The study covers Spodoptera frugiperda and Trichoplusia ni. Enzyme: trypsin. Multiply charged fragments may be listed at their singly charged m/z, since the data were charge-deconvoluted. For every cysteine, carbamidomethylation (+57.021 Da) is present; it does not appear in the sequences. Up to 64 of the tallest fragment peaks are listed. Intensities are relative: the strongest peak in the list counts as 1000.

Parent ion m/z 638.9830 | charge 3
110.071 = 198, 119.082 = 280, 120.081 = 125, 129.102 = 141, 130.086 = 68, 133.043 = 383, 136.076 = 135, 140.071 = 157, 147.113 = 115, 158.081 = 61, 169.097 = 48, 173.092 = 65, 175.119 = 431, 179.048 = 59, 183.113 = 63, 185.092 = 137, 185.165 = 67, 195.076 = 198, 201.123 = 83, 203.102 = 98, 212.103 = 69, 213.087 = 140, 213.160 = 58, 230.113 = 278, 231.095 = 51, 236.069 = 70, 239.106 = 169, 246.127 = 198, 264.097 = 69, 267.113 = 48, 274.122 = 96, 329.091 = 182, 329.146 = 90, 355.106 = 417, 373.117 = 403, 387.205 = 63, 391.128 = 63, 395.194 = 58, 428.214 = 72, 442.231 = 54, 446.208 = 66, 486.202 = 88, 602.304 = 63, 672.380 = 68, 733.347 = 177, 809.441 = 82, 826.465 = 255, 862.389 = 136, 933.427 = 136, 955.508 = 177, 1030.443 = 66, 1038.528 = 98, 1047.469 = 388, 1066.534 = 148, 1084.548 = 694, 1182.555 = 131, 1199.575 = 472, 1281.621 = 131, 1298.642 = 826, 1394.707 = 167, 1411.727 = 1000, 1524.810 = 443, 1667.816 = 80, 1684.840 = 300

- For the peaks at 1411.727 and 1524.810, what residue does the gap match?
  Gap: 113.083 | Match: leucine or isoleucine (L/I) | Residue mass: 113.084

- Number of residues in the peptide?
  16 residues in total.

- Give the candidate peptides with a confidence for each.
  ETCLLVDEEHTSAVRR
Estimated probability: 0.99

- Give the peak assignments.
  110.071 (immonium H), 133.043 (immonium C(cam)), 175.119 (y1), 185.165 (int LV-CO), 203.102 (a2), 213.087 (b2-H2O), 213.160 (int LV), 231.095 (b2), 246.127 (int CL-CO), 274.122 (int CL), 373.117 (b3-H2O), 387.205 (int CLL), 391.128 (b3), 486.202 (b4-H2O), 672.380 (y6-NH3), 809.441 (y7-NH3), 826.465 (y7), 955.508 (y8), 1066.534 (y9-H2O), 1084.548 (y9), 1182.555 (y10-NH3), 1199.575 (y10), 1281.621 (y11-NH3), 1298.642 (y11), 1394.707 (y12-NH3), 1411.727 (y12), 1524.810 (y13), 1667.816 (y14-NH3), 1684.840 (y14)

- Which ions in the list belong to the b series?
  b2 and b3.

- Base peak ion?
  The ion at m/z 1411.727 is y12, corresponding to the last 12 residues (LVDEEHTSAVRR), charge 1+.